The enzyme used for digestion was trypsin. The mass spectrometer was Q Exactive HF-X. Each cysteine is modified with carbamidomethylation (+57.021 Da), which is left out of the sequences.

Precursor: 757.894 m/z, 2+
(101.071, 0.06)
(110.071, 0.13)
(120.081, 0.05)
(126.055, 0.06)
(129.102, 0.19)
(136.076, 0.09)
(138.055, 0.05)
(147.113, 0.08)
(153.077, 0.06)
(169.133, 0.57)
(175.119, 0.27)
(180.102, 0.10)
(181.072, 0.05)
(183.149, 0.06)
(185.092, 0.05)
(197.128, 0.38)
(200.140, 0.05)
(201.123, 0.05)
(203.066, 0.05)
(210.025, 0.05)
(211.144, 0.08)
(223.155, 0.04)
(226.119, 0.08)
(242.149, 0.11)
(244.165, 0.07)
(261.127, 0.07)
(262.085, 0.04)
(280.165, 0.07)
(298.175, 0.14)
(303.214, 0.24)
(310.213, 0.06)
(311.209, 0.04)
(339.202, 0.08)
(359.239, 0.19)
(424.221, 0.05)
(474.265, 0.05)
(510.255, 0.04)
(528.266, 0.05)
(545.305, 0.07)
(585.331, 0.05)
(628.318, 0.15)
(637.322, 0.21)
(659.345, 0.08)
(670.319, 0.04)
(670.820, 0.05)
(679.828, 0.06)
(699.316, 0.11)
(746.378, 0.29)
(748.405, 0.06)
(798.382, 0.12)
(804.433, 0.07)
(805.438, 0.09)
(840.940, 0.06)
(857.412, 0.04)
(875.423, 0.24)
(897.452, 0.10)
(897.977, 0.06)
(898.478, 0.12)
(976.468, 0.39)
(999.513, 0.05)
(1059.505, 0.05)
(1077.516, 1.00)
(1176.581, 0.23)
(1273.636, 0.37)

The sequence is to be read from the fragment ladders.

From precursor m/z 757.894 and charge 2+, the neutral mass comes to 1513.773 Da.

Reading from the C-terminal end, the y series starts at water plus a proton (19.018):
y1 175.119: +156.101 = R
y3 359.239: +184.120 = a gap, perhaps A + L/I
y4 474.265: +115.026 = D
y5 545.305: +71.040 = A
y6 659.345: +114.040 = N
y7 746.378: +87.033 = S
y8 875.423: +129.045 = E
y9 976.468: +101.045 = T
y10 1077.516: +101.048 = T
y11 1176.581: +99.065 = V
y12 1273.636: +97.055 = P
MH+ - last y ion: 241.14 = a gap, perhaps L/I + Q

b series, N-terminal end first, starting from the mass of a proton (1.007):
b(n) 242.149: +241.142 = a gap, perhaps L/I + Q
b(n) 339.202: +97.053 = P

So far the sequence reads [241.142]PVTTESNAD[184.120]R, with masses in place of the unread parts.

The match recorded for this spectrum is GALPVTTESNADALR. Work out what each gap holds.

Gap 241.142 -> GAL (241.143)
Gap 184.120 -> AL (184.121)
Its calculated mass is 1513.774 Da, and the precursor gives 1513.773.

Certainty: 0.99
Matched peaks: 1077.516 -> y10, 169.133 -> int. PV-CO, 976.468 -> y9, 197.128 -> int. PV, 1273.636 -> y12, 746.378 -> y7, 175.119 -> y1, 875.423 -> y8, 1176.581 -> y11, 637.322 -> y12^2, 359.239 -> y3, 628.318 -> y12-H2O^2, 298.175 -> int. PVT, 242.149 -> b3, 659.345 -> y6, 211.144 -> int. LP, 339.202 -> b4, 545.305 -> y5, 280.165 -> int. PVT-H2O, 183.149 -> int. LP-CO, 310.213 -> int. LPV, 101.071 -> a2, 201.123 -> int. VT, 528.266 -> int. PVTTE, 474.265 -> y4, 1059.505 -> y10-H2O, 857.412 -> y8-H2O, 311.209 -> a4